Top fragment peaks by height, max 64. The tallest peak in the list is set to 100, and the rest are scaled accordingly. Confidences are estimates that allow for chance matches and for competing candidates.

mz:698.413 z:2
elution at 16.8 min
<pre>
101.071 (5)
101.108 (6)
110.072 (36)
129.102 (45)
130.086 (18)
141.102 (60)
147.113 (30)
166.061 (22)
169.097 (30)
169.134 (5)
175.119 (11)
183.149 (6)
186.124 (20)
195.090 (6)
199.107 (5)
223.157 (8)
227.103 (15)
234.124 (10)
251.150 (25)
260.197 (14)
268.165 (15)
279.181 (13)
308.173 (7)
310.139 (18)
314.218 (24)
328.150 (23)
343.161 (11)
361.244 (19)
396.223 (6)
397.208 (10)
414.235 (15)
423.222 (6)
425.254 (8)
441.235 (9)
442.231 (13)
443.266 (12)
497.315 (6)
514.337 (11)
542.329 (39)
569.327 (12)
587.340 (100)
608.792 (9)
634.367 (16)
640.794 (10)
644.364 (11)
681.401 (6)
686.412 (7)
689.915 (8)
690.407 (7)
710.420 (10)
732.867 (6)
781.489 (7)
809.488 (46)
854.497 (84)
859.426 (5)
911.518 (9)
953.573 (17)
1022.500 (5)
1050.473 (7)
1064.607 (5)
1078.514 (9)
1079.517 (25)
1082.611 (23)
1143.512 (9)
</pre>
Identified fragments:
| m/z | ion |
|---|---|
| 587.340 | y5 |
| 854.497 | y8 |
| 141.102 | PA-CO internal |
| 809.488 | b7 |
| 129.102 | y1-H2O |
| 542.329 | b4 |
| 169.097 | PA internal |
| 147.113 | y1 |
| 314.218 | b2 |
| 1082.611 | y10 |
| 328.150 | PET internal |
| 186.124 | b1 |
| 361.244 | y3 |
| 130.086 | y1-NH3 |
| 310.139 | PET-H2O internal |
| 953.573 | y9 |
| 268.165 | VPA internal |
| 227.103 | PE internal |
| 260.197 | y2 |
| 443.266 | b3 |
| 569.327 | y5-H2O |
| 514.337 | a4 |
| 710.420 | b6 |
| 397.208 | EVPA internal |
| 441.235 | PETL internal |
| 425.254 | b3-H2O |
| 686.412 | y6 |
| 781.489 | a7 |
| 101.108 | imm K |
| 199.107 | PE-CO internal |
| 1064.607 | y10-H2O |
Best candidate: [+57.0215]-KKEVPAVPETLK
Probability: 30%
Alternative assignments: KK[+57.0215]EVPAVPETLK (confidence 30%); K[+57.0215]KEVPAVPETLK (confidence 15%)
Neutral mass: 1394.811 Da

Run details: Species sampled: Homo sapiens. Recorded for this sample: strain: HEK293T; material: cells; treatment: paclitaxel (mitotic arrest); time: mitosis; medium: DMEM with 10% fetal bovine serum; extract: anti-FLAG immunoprecipitation, in-gel digest. Peptides were produced with trypsin as the protease. The spectra come from Q Exactive HF, and fragmentation was by HCD.